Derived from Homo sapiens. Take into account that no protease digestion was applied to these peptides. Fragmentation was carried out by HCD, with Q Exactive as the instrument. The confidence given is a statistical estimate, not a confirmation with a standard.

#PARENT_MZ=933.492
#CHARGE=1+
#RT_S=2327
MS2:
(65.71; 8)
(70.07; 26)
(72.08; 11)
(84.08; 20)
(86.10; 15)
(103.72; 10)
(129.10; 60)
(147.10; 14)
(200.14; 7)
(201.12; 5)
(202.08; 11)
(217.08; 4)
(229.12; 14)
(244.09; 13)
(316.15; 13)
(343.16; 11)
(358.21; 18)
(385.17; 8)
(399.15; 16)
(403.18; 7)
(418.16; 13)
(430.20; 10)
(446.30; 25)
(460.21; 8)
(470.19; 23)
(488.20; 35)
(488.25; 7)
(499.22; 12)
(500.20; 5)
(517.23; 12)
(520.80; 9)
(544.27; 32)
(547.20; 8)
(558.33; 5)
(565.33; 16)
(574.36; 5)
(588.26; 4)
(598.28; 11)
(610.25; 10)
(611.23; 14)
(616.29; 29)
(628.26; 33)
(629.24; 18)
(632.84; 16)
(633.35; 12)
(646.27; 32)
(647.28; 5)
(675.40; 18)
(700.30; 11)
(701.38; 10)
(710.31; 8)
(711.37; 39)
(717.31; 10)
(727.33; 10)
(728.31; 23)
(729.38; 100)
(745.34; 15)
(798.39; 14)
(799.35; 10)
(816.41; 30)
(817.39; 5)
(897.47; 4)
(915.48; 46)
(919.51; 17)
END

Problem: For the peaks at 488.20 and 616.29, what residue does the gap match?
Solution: The spacing comes out at 128.09. That corresponds to lysine (K), residue mass 128.09.

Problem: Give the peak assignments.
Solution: 446.30 y4+; 574.36 y6+ +GA; 675.40 y7+ +T; 488.20 b5+; 616.29 b6+ +K; 729.38 b7+ +I; 816.41 b8+ +S; 399.15 b4-H2O+; 470.19 b5-H2O+; 598.28 b6-H2O+; 711.37 b7-H2O+; 460.21 a5+; 701.38 a7+; 915.48 precursor-H2O+; 72.08 Imm-V; 84.08 Imm-K-NH3; 86.10 Imm-L/I

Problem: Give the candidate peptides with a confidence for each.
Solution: EETGAKISV
Assignment confidence: 99%

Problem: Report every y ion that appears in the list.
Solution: y4, y6 and y7.

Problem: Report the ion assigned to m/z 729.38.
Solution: m/z 729.38 is b7+: the first 7 residues (EETGAKI), charge 1+.

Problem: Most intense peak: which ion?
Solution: m/z 729.38 is due to b7+, that is, the first 7 residues (EETGAKI), charge 1+.

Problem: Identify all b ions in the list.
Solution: b5, b6, b7 and b8.